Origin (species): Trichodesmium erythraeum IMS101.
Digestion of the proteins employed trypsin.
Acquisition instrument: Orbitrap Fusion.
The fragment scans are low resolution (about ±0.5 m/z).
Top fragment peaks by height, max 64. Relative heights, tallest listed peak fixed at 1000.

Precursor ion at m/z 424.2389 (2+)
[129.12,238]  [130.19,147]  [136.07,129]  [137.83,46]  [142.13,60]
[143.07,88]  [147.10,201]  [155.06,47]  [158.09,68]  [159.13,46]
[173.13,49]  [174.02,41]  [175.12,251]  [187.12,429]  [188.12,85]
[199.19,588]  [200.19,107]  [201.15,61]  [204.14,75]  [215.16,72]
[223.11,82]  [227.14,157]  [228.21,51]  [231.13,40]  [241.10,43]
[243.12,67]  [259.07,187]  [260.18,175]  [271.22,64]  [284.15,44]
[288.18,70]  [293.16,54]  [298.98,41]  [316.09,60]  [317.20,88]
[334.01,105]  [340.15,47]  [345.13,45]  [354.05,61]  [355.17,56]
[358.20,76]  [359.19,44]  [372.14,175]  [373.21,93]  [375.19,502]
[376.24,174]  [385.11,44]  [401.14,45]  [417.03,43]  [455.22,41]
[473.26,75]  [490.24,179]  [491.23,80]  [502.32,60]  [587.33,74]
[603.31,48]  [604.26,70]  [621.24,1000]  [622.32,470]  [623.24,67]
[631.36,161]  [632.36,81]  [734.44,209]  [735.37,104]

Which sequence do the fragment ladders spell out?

The neutral mass is 846.463 Da for the 2+ precursor at m/z 424.2389.

y ions in order from the C-terminus, measured from water plus a proton (19.018):
y1 175.12: +156.10 = R
y2 288.18: +113.06 = L/I
y3 375.19: +87.01 = S
y4 490.24: +115.05 = D
y5 621.24: +131.00 = M
y6 734.44: +113.20 = L/I
Last y -> MH+ (whole peptide): 113.03 = L/I

The peptide matched here is LIMDSLR; its mass is calculated as 846.463 Da. Note that the steps do not separate L from I.

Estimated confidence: 99%
Fragment assignments:
621.24	y5+
199.19	a2+
375.19	y3+
622.32	y5+ 13C
175.12	y1+
734.44	y6+
490.24	y4+
376.24	y3+ 13C
227.14	b2+
735.37	y6+ 13C
491.23	y4+ 13C
604.26	y5-NH3+
288.18	y2+
158.09	y1-NH3+
271.22	y2-NH3+
603.31	y5-H2O+
340.15	b3-H2O+
455.22	b4-H2O+